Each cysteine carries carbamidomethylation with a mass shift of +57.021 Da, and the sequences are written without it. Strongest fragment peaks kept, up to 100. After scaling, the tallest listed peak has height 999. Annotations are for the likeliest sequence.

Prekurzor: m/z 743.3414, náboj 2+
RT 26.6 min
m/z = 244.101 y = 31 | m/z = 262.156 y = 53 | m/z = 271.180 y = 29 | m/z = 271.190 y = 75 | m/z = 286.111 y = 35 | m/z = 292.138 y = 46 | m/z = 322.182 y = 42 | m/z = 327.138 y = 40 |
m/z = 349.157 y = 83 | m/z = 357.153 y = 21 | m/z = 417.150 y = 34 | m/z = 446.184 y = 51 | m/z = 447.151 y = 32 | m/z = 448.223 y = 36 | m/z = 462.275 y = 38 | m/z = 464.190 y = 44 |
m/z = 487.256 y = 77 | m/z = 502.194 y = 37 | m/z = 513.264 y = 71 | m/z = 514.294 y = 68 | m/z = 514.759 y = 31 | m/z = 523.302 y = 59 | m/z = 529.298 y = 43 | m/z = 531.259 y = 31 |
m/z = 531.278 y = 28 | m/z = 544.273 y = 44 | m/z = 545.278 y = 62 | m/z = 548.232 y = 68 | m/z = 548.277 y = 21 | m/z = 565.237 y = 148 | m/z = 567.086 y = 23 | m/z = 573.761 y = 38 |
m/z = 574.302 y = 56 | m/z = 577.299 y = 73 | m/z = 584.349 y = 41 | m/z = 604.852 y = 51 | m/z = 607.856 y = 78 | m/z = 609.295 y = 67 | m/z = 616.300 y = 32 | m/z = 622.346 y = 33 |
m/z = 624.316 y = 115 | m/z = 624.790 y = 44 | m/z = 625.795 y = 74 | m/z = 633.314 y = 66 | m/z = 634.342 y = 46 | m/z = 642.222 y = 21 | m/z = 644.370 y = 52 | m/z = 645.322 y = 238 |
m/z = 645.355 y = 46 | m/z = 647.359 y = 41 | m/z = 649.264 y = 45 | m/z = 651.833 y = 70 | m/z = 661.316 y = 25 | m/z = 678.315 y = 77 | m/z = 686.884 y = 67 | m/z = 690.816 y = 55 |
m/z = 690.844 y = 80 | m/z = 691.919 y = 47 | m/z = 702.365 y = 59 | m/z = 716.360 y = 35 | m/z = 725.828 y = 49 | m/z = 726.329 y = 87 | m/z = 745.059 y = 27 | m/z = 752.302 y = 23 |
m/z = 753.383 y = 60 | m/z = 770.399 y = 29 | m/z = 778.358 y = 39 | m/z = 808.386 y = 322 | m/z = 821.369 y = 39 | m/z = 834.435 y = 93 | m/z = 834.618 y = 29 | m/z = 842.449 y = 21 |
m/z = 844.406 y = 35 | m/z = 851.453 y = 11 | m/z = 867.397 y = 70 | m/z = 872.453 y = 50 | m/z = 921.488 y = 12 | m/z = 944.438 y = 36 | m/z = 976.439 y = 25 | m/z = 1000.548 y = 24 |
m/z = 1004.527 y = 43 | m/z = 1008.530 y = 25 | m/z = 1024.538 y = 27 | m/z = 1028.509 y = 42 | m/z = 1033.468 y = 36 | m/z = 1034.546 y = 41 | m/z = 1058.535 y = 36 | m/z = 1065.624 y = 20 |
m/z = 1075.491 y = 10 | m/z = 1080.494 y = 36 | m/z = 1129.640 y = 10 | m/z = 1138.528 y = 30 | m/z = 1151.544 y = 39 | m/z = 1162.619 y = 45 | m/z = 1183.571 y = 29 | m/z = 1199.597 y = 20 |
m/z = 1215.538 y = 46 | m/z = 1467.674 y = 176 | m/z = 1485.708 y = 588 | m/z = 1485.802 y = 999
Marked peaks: 349.157 (b3+) | 447.151 (b4-NH3+) | 544.273 (y4+) | 565.237 (b5+) | 624.790 (y10-NH3++) | 633.314 (y10++) | 645.322 (y5+) | 678.315 (b6+) | 808.386 (y6+) | 1485.708 (prec+)
Proposed peptide: GYQDTLYTHTMR (confidence 0.90)
Formula: C64H96N18O21S
Error: -2.4 ppm
Intensity explained: 25%
Bonds covered: 6 of 11
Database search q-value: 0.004
Neutral mass: 1484.668 Da
Order not shown by the fragments: G1-Y2, D4-T5, H9-R12

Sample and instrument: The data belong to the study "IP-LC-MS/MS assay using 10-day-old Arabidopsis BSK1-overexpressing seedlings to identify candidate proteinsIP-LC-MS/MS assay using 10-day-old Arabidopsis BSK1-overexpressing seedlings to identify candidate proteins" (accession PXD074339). The biological source of the sample is Arabidopsis thaliana. Sample details: material: seedlings; time: 10 days; extract: anti-GFP immunoprecipitation. Digestion: trypsin. The peptide ions were fragmented by CID; the mass spectrometer was timsTOF Pro.